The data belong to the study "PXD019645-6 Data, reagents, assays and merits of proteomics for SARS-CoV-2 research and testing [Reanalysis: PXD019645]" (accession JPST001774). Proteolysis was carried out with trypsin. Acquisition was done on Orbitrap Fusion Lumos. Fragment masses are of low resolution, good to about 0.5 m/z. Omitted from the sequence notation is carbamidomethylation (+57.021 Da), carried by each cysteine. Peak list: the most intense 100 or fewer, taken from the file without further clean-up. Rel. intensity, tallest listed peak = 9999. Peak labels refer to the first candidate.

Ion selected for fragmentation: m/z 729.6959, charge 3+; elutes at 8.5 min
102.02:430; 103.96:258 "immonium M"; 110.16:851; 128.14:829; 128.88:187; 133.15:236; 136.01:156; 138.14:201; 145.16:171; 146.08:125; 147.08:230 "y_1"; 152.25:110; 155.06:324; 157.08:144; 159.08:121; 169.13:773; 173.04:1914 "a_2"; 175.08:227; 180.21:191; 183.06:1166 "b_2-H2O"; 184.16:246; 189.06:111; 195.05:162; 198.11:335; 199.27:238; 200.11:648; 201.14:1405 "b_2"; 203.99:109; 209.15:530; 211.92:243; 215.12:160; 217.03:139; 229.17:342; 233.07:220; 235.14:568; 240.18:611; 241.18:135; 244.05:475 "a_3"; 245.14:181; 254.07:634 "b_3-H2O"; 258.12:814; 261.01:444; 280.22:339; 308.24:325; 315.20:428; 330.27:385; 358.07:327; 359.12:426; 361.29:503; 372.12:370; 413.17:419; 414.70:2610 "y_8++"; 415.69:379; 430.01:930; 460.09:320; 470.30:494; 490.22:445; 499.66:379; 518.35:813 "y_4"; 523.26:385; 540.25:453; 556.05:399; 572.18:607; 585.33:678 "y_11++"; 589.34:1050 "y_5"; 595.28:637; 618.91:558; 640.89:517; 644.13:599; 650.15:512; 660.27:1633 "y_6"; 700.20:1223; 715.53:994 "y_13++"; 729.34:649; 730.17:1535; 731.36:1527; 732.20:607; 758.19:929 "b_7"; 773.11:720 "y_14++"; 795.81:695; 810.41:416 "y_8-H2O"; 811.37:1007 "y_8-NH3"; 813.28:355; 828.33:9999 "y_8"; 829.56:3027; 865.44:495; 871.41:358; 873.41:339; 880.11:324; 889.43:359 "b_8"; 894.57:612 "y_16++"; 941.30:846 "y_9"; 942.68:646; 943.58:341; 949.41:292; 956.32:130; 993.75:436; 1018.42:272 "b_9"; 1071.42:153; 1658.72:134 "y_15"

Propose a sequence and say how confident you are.
1. VTAQENDMEVELPAAANTRK (confidence 99%)

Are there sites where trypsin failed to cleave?
No cut occurred after R19, so the count is 1.

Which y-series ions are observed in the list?
y1, y4, y5, y6, y8, y9, y11, y13, y14, y15 and y16.

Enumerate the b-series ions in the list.
b2, b7, b8 and b9.